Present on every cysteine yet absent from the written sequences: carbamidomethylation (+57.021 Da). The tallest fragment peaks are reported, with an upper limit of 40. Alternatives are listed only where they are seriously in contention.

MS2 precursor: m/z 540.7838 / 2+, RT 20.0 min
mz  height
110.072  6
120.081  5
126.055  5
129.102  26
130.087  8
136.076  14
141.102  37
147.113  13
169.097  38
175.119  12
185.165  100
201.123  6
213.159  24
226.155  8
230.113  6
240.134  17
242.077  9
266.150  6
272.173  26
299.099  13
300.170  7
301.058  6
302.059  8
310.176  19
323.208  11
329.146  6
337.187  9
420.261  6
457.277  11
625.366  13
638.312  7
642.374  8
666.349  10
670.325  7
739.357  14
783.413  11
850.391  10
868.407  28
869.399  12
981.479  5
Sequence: VIETVNDYK
Match probability: 0.99
Other candidates: none found
Molecular formula: C48H77N11O17
Calculated monoisotopic mass: 1079.5499 Da
Backbone bonds with an ion: 6 of 8
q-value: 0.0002
From protein: Deleted in lung and esophageal cancer protein 1 Ig-like domain-containing protein (CHLRE_06g296850v5, A0A2K3DQM4)
Taxon: Chlamydomonas reinhardtii
Neutral mass: 1079.553 Da
Order not shown by the fragments: V5-D7
Identified fragments: y1-H2O at 129.102, y1-NH3 at 130.087, imm Y at 136.076, y1 at 147.113, a2 at 185.165, internal TV at 201.123, b2 at 213.159, y2 at 310.176, internal VND at 329.146, y5 at 638.312, y6 at 739.357, y7-H2O at 850.391, y7 at 868.407, y8 at 981.479

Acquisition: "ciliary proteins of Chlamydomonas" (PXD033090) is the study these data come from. The sample analysed here came from Chlamydomonas reinhardtii. Sample details: strain: 21gr (CC-1690, mt+); genotype: wild type; material: cilia. The peptides come from proteins digested with trypsin. Spectra were acquired by HCD fragmentation; the instrument was Q Exactive HF.